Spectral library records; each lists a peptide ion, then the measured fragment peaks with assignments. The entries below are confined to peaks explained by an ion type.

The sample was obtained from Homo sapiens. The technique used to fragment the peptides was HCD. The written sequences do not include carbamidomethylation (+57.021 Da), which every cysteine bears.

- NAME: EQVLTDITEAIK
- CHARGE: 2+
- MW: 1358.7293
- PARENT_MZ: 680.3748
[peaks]
129.103/22 y1-18
130.087/35 y1-17
147.113/82 y1
185.166/57 int(VL-28)
187.145/24 int(LT-28)
213.161/40 int(VL)
215.140/49 int(LT)
230.114/35 a2
231.098/27 int(TE)
240.099/640 b2-18
241.082/98 b2-17
258.109/599 b2
260.198/48 y2
302.136/75 int(TEA)
312.155/24 int(LTD-18)
314.208/25 y3-17
330.166/44 int(LTD)
331.235/108 y3
339.168/570 b3-18
357.178/224 b3
431.216/23 int(TDIT)
452.251/74 b4-18
459.210/22 int(DITE)
460.278/81 y4
470.264/26 b4
493.284/33 y9-18^2+
542.819/33 y10-18^2+
543.322/36 y10-18^2+ iso1
553.299/61 b5-18
561.327/174 y5
606.848/29 y11-18^2+
674.411/152 y6
789.438/393 y7
872.476/29 y8-18
890.486/999 y8
985.562/46 y9-18
1003.570/744 y9
1084.629/20 y10-18
1102.639/463 y10
Estimated confidence: firm

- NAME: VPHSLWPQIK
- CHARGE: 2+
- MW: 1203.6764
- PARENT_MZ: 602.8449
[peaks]
84.045/145 imm. Q-17
84.081/157 imm. K-17
86.097/999 imm. L/I
101.071/145 imm. Q
110.072/846 imm. H
129.103/404 y1-18
130.087/163 y1-17
147.113/517 y1
159.092/64 imm. W
169.134/291 a2
197.128/224 b2
201.124/99 int(SL)
207.124/55 int(PH-28)
225.099/178 int(HS)
226.119/244 int(PQ)
235.119/346 int(PH)
260.196/292 y2
334.187/200 b3
339.203/104 int(PQI)
485.310/530 y4
495.782/371 y8-18^2+
504.785/966 y8^2+
524.265/71 int(HSLW)
544.304/206 y9-18^2+
553.312/550 y9^2+
671.383/197 y5
720.377/121 b6
784.464/150 y6
871.498/528 y7
945.502/59 b8
1008.566/292 y8
Estimated confidence: firm